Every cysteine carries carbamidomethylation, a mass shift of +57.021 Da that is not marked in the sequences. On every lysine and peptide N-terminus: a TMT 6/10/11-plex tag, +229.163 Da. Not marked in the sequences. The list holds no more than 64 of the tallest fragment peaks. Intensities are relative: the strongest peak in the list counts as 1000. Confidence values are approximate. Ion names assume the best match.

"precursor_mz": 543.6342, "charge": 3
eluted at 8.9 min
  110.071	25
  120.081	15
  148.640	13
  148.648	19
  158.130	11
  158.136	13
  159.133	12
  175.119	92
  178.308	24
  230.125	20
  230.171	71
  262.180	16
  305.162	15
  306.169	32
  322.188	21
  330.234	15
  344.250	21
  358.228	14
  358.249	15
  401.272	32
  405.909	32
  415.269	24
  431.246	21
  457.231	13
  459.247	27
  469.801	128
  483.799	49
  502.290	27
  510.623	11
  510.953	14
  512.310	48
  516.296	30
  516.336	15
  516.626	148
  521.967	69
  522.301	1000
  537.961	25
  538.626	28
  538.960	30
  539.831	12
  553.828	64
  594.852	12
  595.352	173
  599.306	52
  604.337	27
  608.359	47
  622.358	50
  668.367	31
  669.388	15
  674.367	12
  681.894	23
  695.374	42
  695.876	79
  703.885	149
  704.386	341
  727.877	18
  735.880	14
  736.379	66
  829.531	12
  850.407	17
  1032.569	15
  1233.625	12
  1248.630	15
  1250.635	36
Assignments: y1 +R 175.119; y2 +F 322.188; y3 +H 459.247; y3(2+) 230.125; b1 +Q 358.228; b2(2+) +K 358.249; b3 +N 829.531; b3(2+) 415.269; b4(2+) +H 483.799; b5(2+) +G 512.310; y2-NH3 305.162; y5-CH4SO 599.306; y7-CH4SO 850.407; a1 330.234; prec-CH4SO(3+) 522.301; prec-NH3(3+) 537.961; immonium H 110.071; immonium F 120.081; tag ion 230.171
Sequences that fit:
1. QKNHGM[Oxidation]HFR [90%]
Mods: oxidation on M6
Elemental formula: C65[13C]8H115N21[15N]2O17S
Calculated monoisotopic mass: 1627.8771 Da
Error: +2.2 ppm
Matched intensity: 44%
Backbone bonds with an ion: 8 of 8
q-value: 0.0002
Protein: Ribulose bisphosphate carboxylase large chain (rbcL, O03042)
Position in protein: 304-312
Order not fixed by the main ion series: none

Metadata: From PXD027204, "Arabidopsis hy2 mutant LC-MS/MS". Material from Arabidopsis thaliana was analysed. Experimental condition: strain: Col-4; material: seedlings; genotype: wild type; medium: half-strength Murashige and Skoog, 1% sucrose, agar; fraction: 5. Proteolytic enzyme: trypsin. The instrument in this experiment was Orbitrap Fusion Lumos; ions were fragmented by HCD.